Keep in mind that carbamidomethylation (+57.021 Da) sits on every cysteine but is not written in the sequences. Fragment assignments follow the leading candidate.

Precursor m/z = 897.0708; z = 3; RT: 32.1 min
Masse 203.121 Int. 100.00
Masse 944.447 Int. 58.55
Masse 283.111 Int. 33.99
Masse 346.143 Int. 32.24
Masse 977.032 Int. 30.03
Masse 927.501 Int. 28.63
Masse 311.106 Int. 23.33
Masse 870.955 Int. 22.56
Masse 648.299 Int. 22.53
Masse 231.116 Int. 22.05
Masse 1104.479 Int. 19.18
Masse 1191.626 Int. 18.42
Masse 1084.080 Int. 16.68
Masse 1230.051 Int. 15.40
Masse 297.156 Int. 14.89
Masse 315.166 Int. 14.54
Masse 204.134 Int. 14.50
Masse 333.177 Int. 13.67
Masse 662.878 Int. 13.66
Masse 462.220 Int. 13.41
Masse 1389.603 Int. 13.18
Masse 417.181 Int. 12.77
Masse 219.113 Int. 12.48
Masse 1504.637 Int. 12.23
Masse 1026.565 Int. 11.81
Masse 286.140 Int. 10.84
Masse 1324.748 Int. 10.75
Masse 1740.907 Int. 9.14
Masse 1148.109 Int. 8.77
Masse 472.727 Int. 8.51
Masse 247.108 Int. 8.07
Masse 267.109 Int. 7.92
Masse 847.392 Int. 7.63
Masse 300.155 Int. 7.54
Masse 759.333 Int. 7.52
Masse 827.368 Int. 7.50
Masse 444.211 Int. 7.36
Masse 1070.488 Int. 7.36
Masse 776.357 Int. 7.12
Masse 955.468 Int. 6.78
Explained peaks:
- y2+ +GK, 204.134
- y3+ +E, 333.177
- y4+ +E, 462.220
- y5+ +W, 648.299
- y6+ +Q, 776.357
- y7+ +A, 847.392
- y8+ +P, 944.447
- y8++, 472.727
- y9+ +C, 1104.479
- y12+ +GEV, 1389.603
- y13+ +N(deam), 1504.637
- y21++, 1230.051
- b2+ +MV, 231.116
- b3+ +D, 346.143
- b4+ +A, 417.181
- y3-H2O+, 315.166
- y4-H2O+, 444.211
- y6-NH3+, 759.333
- a2+, 203.121
- int(HE), 267.109
- int(VDA), 286.140
- int(PAQ), 297.156
- int(DAL), 300.155
Suggested sequence: MVDALNFHEKN(deam)GEVCPAQWEEGK - 95%
Elemental formula: C116H173N31O39S2; Precursor error: -1.6 ppm; Explained intensity: 62%; Bond coverage: 13 of 22; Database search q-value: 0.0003; Species: Aliivibrio salmonicida; Order taken from the database: M1-V2, L5-K10, G12-V14, G22-K23

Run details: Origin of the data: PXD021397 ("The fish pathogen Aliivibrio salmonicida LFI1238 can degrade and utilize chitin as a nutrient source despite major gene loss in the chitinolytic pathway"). The sample was prepared from Aliivibrio salmonicida LFI1238. Cultures in minimal medium with 1% beta-chitin harvested at mid-exponential phase; supernatant, pellet and chitin-bound fractions; BugBuster lysis, TCA precipitation, short SDS-gel cleanup, in-gel trypsin digestion, C18 ZipTip; label-free LC-MS/MS on Q Exactive. Conditions of this sample: strain: LFI1238; medium: minimal medium with 1% beta-chitin as sole carbon source; time: mid-exponential phase. Protease: trypsin. The measurements used Q Exactive as the mass spectrometer and HCD for fragmentation.